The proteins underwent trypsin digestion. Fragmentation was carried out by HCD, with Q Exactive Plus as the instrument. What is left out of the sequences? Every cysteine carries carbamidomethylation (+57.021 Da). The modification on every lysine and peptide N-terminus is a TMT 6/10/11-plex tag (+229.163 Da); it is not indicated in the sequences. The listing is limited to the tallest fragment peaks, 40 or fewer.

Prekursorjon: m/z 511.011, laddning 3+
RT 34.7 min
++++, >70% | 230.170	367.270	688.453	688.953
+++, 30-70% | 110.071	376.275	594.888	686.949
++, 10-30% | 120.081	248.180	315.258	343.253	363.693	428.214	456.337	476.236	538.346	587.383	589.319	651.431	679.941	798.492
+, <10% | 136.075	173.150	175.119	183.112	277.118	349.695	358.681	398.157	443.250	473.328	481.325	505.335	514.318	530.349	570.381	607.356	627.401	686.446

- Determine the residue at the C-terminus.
  Lysine, written K.

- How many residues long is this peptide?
  Residues: 7.

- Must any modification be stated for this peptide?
  The answer is no.

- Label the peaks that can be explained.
  intact tag: 230.170
a1: 315.258
b1: 343.253
y2^2: 367.270
y1: 376.275
b2: 456.337
y4^2: 481.325
precursor-NH3^3: 505.335
y5^2: 538.346
b3: 570.381
y6^2: 594.888
b5: 798.492

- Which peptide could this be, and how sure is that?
  ILNIDKK
Certainty: near certain